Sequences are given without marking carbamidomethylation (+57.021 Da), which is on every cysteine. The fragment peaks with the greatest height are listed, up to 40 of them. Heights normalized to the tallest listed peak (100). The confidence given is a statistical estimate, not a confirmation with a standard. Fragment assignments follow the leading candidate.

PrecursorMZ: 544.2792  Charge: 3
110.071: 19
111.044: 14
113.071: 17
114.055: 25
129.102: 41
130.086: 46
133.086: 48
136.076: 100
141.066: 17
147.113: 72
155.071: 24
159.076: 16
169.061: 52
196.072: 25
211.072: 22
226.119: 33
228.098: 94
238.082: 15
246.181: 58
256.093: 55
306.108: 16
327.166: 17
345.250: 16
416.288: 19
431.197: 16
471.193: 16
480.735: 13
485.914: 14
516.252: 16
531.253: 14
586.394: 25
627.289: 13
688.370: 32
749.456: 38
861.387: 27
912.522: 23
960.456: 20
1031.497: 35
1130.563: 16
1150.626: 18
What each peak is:
m/z 147.113: y1
m/z 246.181: y2
m/z 345.250: y3
m/z 416.288: y4
m/z 586.394: y6
m/z 749.456: y7
m/z 912.522: y8
m/z 1150.626: y10
m/z 688.370: y12 2+
m/z 256.093: b2
m/z 129.102: y1-H2O
m/z 130.086: y1-NH3
m/z 238.082: b2-H2O
m/z 114.055: a1
m/z 228.098: a2
m/z 226.119: int. PQ
m/z 327.166: int. PQT
m/z 627.289: int. PQTHY
m/z 110.071: imm(H)
m/z 136.076: imm(Y)
Shortlist:
#1 [Delta:H(2)C(2)]-DNPQTHYYAVAVVK: fair, 80%
#2 something unlisted: speculative, 20%
Measured neutral mass: 1629.816 Da

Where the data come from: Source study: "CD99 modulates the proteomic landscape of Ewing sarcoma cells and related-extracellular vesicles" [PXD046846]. Sample organism: Homo sapiens. Proteins were subjected to digestion with trypsin. The measurements were made on Q Exactive.